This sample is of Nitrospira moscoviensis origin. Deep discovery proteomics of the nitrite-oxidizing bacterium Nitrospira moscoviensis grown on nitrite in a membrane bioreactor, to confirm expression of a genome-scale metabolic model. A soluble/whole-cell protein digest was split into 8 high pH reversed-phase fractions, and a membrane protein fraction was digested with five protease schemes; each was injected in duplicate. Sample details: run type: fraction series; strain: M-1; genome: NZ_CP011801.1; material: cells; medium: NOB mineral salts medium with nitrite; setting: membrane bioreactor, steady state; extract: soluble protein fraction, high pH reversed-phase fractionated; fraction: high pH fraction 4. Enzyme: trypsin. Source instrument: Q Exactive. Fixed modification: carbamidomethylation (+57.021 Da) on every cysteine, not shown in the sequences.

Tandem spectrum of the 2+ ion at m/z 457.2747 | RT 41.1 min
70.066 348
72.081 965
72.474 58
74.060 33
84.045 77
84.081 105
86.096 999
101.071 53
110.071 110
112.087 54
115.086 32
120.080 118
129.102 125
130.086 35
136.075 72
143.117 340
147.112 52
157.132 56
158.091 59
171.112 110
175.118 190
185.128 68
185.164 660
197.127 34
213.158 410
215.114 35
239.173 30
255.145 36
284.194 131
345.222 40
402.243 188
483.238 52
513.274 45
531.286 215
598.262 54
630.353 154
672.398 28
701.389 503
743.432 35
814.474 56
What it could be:
#1 VLAVEGLGR	0.99
Chemical formula: C40H72N12O12; Matched intensity: 79%; Bonds covered: 7 of 8; Protein: HEAT repeat domain-containing protein (NITMOv2_3656, A0A0K2GGG0); Protein positions: 157-165; Protein's organism: Nitrospira moscoviensis; Order not fixed by the main ion series: L7-G8
Annotation: 86.10 = imm(L/I); 72.08 = imm(V); 185.16 = a2; 701.39 = y7; 213.16 = b2; 143.12 = int. AV-CO; 531.29 = y5; 175.12 = y1; 402.24 = y4; 630.35 = y6; 284.19 = b3; 171.11 = int. AV; 84.05 = imm(E-H2O); 185.13 = int. LA; 158.09 = y1-NH3; 157.13 = int. LA-CO; 814.47 = y8; 112.09 = imm(R-NH3); 513.27 = y5-H2O; 345.22 = y3; 215.11 = y2-NH3